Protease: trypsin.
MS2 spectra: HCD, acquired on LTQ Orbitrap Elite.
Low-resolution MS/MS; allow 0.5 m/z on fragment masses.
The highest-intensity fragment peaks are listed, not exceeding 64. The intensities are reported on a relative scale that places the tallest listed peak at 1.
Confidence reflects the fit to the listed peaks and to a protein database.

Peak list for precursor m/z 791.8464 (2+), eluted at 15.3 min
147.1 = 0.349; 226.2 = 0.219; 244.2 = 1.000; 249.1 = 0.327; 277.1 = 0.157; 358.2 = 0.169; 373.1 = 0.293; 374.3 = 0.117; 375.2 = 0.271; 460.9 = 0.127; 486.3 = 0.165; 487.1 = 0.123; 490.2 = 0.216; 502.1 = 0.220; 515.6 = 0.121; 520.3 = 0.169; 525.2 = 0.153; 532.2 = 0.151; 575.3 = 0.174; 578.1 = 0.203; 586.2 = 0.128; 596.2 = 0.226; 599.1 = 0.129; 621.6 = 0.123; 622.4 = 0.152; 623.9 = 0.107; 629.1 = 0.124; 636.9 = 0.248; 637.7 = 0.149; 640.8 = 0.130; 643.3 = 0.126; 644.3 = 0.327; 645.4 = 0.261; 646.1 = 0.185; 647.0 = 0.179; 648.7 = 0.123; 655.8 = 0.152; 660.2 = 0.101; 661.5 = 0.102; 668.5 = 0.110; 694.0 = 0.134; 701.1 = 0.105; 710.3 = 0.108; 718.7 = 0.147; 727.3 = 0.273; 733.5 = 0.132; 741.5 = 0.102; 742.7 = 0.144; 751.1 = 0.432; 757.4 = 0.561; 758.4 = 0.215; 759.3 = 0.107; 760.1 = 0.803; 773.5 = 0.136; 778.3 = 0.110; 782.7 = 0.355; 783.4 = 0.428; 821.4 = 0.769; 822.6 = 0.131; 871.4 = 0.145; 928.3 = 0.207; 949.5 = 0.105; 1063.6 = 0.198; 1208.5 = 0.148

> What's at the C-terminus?
K, lysine.

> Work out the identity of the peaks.
y2 244.2, y7 821.4, prec-H2O++ 782.7, y1 147.1, a2 249.1, b3-H2O 373.1, y12++ 727.3, y3 375.2, b4-H2O 502.1, y2-H2O 226.2, y4 490.2, b8-H2O 928.3, y9 1063.6, y3-NH3 358.2, b4 520.3, b2 277.1, y9++ 532.2, b10 1208.5, y8 949.5

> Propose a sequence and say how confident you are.
EFNENKPSM(ox)DMPK [0.99]

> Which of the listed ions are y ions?
y1, y2, y3, y4, y7, y8, y9 and y12.

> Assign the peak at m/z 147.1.
The peak at m/z 147.1 belongs to y1, i.e. the last residue (K), charge 1+.

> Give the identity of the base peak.
The ion y2 accounts for m/z 244.2: the last 2 residues (PK), charge 1+.

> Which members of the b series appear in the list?
b2, b4 and b10.